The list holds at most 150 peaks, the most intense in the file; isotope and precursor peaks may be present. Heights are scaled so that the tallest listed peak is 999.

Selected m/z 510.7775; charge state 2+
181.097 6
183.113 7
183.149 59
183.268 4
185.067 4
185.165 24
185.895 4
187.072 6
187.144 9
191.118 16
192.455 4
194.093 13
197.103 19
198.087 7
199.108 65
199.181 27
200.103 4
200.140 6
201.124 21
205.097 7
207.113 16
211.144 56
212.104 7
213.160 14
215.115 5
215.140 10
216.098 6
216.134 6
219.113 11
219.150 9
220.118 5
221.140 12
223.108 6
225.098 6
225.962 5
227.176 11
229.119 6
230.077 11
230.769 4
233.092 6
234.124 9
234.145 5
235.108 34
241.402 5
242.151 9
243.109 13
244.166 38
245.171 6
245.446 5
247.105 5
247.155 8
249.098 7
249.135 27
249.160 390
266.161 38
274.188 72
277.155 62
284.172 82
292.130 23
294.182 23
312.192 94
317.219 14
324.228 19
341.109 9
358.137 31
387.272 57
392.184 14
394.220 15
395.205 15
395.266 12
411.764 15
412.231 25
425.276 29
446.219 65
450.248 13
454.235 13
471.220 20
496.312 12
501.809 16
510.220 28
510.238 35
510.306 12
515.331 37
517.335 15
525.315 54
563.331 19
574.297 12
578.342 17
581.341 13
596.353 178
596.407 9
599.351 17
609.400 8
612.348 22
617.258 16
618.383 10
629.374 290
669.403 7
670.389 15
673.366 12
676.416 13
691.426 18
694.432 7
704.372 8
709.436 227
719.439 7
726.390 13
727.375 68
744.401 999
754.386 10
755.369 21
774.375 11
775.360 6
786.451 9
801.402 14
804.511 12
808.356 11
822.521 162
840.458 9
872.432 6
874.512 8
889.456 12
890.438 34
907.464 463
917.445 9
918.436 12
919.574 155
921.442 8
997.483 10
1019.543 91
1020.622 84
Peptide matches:
  LYDNQLVR (confidence 0.99)
Modified residues: none
Monoisotopic mass: 1019.5400 Da
Error: +0.4 ppm
Intensity explained: 52%
Cleavages seen: 6 of 7
Taxon: Saccharomyces cerevisiae
Observed mass: 1019.540 Da
Order not fixed by the main ion series: V7-R8
Labelled peaks:
mz,ion
185.165,int LV-CO
213.160,int LV
215.115,int NQ-CO
230.077,int DN
242.151,int QL
243.109,int NQ
249.160,a2
274.188,y2
277.155,b2
358.137,int DNQ
387.272,y3
392.184,b3
454.235,y7++
471.220,int DNQL
515.331,y4
612.348,y5-NH3
617.258,b5-NH3
629.374,y5
726.390,y6-H2O
727.375,y6-NH3
744.401,y6
889.456,y7-H2O
890.438,y7-NH3
907.464,y7

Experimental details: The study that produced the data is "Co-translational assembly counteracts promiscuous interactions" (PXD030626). In terms of species, the sample is from Saccharomyces cerevisiae. Conditions of this sample: material: affinity pull-down eluate. Proteolytic enzyme: trypsin. Source instrument: Orbitrap Fusion Lumos. Processing: isotope clusters collapsed and converted to charge 1; other peaks left as measured.